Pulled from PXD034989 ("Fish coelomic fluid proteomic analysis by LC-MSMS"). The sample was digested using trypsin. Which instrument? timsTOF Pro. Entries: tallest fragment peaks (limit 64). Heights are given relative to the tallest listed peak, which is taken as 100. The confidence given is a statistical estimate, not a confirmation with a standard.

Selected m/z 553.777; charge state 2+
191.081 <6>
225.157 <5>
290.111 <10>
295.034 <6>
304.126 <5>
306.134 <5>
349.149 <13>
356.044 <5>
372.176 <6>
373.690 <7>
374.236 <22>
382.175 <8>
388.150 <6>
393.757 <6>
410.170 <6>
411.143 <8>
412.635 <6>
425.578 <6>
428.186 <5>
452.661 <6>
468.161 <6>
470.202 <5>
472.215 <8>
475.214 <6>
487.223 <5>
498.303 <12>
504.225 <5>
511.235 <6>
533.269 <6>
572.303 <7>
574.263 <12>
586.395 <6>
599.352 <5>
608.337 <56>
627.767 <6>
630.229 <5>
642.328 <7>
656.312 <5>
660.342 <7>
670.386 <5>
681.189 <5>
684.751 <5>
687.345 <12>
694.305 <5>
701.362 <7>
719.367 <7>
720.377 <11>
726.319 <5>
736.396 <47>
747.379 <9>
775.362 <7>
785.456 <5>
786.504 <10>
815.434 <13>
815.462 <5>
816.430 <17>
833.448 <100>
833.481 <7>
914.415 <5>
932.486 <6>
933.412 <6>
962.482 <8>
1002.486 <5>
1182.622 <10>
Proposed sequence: SGEPQSFNLK
Match confidence: 99%
Modifications: none
Molecular formula: C48H75N13O17
Calculated mass: 1105.5404 Da
Matched intensity: 46%
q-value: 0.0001
Neutral mass: 1105.539 Da
Order taken from the database: S1-G2, S6-F7, N8-K10
Annotated peaks: 349.15 = int SFN, 374.24 = y3+, 574.26 = int PQSFN, 608.34 = y5+, 687.35 = int PQSFNL, 719.37 = y6-NH3+, 736.40 = y6+, 815.43 = y7-H2O+, 833.45 = y7+, 962.48 = y8+, 1002.49 = y9-NH3+